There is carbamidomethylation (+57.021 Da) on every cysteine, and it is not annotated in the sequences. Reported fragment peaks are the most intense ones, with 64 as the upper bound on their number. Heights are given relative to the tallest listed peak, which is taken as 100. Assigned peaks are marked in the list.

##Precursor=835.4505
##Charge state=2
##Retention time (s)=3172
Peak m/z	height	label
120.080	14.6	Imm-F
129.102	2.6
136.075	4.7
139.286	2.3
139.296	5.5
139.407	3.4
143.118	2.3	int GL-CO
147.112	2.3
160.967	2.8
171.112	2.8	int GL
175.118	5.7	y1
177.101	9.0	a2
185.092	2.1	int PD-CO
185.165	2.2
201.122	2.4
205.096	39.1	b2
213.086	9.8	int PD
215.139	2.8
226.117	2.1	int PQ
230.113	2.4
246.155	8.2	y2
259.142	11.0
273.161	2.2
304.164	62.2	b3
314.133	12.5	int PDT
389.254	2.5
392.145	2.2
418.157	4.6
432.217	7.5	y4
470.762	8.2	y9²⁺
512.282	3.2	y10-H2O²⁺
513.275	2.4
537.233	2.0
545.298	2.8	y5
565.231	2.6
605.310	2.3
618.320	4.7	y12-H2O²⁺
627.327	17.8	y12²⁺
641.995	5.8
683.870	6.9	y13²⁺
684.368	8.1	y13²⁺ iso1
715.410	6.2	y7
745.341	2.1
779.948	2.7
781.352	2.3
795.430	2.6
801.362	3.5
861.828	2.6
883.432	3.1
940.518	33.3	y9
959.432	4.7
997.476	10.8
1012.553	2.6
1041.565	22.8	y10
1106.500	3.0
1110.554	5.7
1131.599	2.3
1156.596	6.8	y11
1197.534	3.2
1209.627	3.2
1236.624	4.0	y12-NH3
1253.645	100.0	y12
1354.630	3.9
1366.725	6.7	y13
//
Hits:
- GFVLPDTPQGLLGEAR | very strong, 99%
PTMs: none | Chemical formula: C75H120N20O23 | Mass error: +1.8 ppm | Matched intensity: 76% | Taxon: Canis lupus | Order taken from the database: G1-F2, P8-Q9, G10-L11, G13-E14

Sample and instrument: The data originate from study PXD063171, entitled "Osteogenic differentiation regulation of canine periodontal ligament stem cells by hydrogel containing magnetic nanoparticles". The sample analysed here came from Canis lupus lupus. Sample details: material: periodontal ligament stem cells. Digestion was done with trypsin. Spectrometer: Q Exactive.